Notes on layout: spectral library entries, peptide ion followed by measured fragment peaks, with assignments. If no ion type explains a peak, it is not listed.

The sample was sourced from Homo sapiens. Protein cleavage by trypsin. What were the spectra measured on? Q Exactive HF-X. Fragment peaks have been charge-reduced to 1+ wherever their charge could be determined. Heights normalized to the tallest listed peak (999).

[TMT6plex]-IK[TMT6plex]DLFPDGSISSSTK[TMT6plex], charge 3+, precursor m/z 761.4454
• (120.081, 57) (immonium F)
• (173.128, 23) (int SI-28)
• (201.123, 23) (int SI)
• (213.087, 43) (int PD)
• (230.170, 384) (cleaved tag)
• (270.109, 50) (int PDG)
• (315.259, 34) (a(1))
• (343.254, 46) (b(1))
• (357.140, 63) (int PDGS)
• (376.276, 163) (y(1))
• (477.324, 117) (y(2))
• (564.356, 134) (y(3))
• (651.388, 183) (y(4))
• (700.512, 36) (b(2))
• (720.409, 23) (y(5)-18)
• (733.445, 34) (int K[TMT6plex]DLF)
• (738.421, 395) (y(5))
• (815.540, 999) (b(3))
• (851.505, 70) (y(6))
• (900.629, 38) (a(4))
• (928.624, 417) (b(4))
• (938.537, 34) (y(7))
• (995.558, 153) (y(8))
• (1047.698, 384) (a(5))
• (1075.693, 564) (b(5))
• (1110.585, 54) (y(9))
• (1189.624, 24) (y(10)-18)
• (1207.638, 211) (y(10))
• (1287.773, 347) (b(7))
• (1344.795, 127) (b(8))
• (1354.705, 26) (y(11))
• (1403.833, 128) (a(9))
• (1413.816, 136) (b(9)-18)
• (1431.827, 231) (b(9))
• (1467.789, 23) (y(12))
• (1516.917, 31) (a(10))
• (1526.902, 24) (b(10)-18)
• (1544.910, 33) (b(10))
• (1613.931, 28) (b(11)-18)
• (1631.943, 28) (b(11))
Chance of being right: 99%

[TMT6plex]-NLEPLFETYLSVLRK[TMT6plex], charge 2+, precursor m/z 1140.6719
• (211.144, 12) (int PL)
• (230.170, 202) (cleaved tag)
• (316.218, 55) (a(1))
• (344.213, 351) (b(1))
• (376.276, 82) (y(1))
• (429.303, 136) (a(2))
• (457.298, 261) (b(2))
• (487.256, 11) (int EPLF)
• (515.349, 13) (y(2)-17)
• (532.378, 11) (y(2))
• (558.346, 155) (a(3))
• (569.313, 17) (b(3)-17)
• (586.341, 569) (b(3))
• (628.435, 19) (y(3)-17)
• (645.461, 16) (y(3))
• (683.393, 45) (b(4))
• (727.504, 14) (y(4)-17)
• (744.531, 12) (y(4))
• (768.483, 30) (a(5))
• (796.479, 56) (b(5))
• (814.537, 28) (y(5)-17)
• (831.563, 29) (y(5))
• (915.552, 22) (a(6))
• (927.621, 13) (y(6)-17)
• (943.546, 36) (b(6))
• (944.647, 28) (y(6))
• (1072.590, 39) (b(7))
• (1107.709, 31) (y(7))
• (1173.637, 13) (b(8))
• (1208.759, 88) (y(8))
• (1337.813, 29) (y(9))
• (1484.868, 81) (y(10))
• (1597.952, 20) (y(11))
• (1677.982, 74) (y(12)-17)
• (1695.006, 670) (y(12))
• (1807.033, 29) (y(13)-17)
• (1824.047, 99) (y(13))
• (1937.138, 42) (y(14))
• (2280.341, 999) (p)
Chance of being right: 99%

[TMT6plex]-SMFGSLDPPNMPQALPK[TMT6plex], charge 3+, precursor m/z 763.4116
• (101.071, 93) (immonium Q)
• (104.053, 52) (immonium M)
• (120.081, 140) (immonium F)
• (198.124, 42) (int PQ-28)
• (212.103, 117) (int PN)
• (226.119, 194) (int PQ)
• (229.118, 128) (int LD)
• (230.170, 639) (cleaved tag)
• (297.156, 253) (int PQA)
• (309.157, 270) (int PPN)
• (317.202, 56) (b(1))
• (376.276, 456) (y(1))
• (440.196, 76) (int PPNM)
• (448.244, 108) (b(2))
• (473.329, 999) (y(2))
• (586.413, 130) (y(3))
• (595.312, 67) (b(3))
• (652.333, 52) (b(4))
• (657.451, 125) (y(4))
• (661.375, 54) (y(10)^2)
• (739.365, 148) (b(5))
• (824.454, 39) (a(6))
• (852.449, 65) (b(6))
• (882.562, 210) (y(6))
• (949.464, 43) (b(7)-18)
• (967.476, 824) (b(7))
• (1064.526, 53) (b(8))
Chance of being right: 99%